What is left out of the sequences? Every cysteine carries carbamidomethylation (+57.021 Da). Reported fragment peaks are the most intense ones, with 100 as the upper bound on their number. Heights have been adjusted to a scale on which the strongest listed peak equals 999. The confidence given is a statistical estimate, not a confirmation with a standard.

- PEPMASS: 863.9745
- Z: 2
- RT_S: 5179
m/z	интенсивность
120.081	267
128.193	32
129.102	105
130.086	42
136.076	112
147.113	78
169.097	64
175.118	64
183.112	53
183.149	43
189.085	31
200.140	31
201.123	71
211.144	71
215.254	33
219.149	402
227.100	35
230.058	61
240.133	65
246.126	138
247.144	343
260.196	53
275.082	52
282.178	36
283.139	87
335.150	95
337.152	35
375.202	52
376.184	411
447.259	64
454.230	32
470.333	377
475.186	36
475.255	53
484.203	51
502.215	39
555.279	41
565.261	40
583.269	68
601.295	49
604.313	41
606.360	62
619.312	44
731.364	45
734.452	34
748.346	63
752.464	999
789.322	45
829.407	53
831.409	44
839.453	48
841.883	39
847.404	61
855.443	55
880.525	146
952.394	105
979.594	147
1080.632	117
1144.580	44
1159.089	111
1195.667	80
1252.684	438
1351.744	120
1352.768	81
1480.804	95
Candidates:
1. FVEVGDTVQPGQPLLK, firm, 99%
PTMs: none; Formula: C79H127N19O24; Calculated monoisotopic mass: 1725.9301 Da; Error: +2.5 ppm; Intensity explained: 71%; Cleavages seen: 11 of 15; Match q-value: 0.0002; Neutral mass: 1725.934 Da; Stretches of unproven order: F1-V2, P10-Q12, P13-L14
Assigned peaks: F immonium 120.081, y(1)-H2O+ 129.102, y(1)-NH3+ 130.086, y(1)+ 147.113, internal TV-H2O 183.112, internal PL-CO 183.149, internal TV 201.123, internal PL 211.144, a(2)+ 219.149, b(2)+ 247.144, y(2)+ 260.196, internal QPG 283.139, b(3)+ 376.184, a(4)+ 447.259, y(4)+ 470.333, b(4)+ 475.255, internal PGQPLL 606.360, b(7)+ 748.346, y(7)+ 752.464, b(8)-H2O+ 829.407, b(8)+ 847.404, y(8)+ 880.525, y(9)+ 979.594, y(10)+ 1080.632, y(11)+ 1195.667, y(12)+ 1252.684, y(13)+ 1351.744, y(14)+ 1480.804

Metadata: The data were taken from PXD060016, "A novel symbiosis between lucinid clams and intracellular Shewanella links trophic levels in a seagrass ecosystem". Sample conditions: organism: Loripes orbiculatus with symbionts (Candidatus Thiodiazotropha taylori, Shewanella sp.); material: gill tissue; setting: intertidal seagrass sediment. Proteolysis: trypsin. For these measurements the instrument was Q Exactive HF and fragmentation was done by HCD.